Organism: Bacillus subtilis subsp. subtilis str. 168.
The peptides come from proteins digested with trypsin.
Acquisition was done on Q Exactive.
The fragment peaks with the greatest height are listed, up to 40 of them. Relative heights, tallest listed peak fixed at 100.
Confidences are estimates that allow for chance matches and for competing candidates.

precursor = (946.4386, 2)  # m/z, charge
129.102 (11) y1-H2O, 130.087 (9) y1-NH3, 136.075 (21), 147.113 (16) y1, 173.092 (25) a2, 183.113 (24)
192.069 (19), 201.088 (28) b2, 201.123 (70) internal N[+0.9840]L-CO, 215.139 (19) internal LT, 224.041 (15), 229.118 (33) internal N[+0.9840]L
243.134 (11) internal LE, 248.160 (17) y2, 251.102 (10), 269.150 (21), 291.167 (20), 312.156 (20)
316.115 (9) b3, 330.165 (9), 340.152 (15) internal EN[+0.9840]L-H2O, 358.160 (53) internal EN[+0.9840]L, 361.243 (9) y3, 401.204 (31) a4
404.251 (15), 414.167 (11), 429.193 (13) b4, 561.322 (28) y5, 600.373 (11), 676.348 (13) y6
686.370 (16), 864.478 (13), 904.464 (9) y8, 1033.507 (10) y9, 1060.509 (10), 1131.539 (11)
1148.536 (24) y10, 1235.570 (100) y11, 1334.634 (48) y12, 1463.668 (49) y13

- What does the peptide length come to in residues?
  Its length is 17 residues.

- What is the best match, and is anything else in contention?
  AEN[+0.9840]LEVSDEEVDAELTK (0.99)

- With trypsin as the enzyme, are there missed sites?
  Missed sites: 0.

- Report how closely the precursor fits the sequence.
  The calculated m/z comes out at 946.4364, for an error of +2.3 ppm.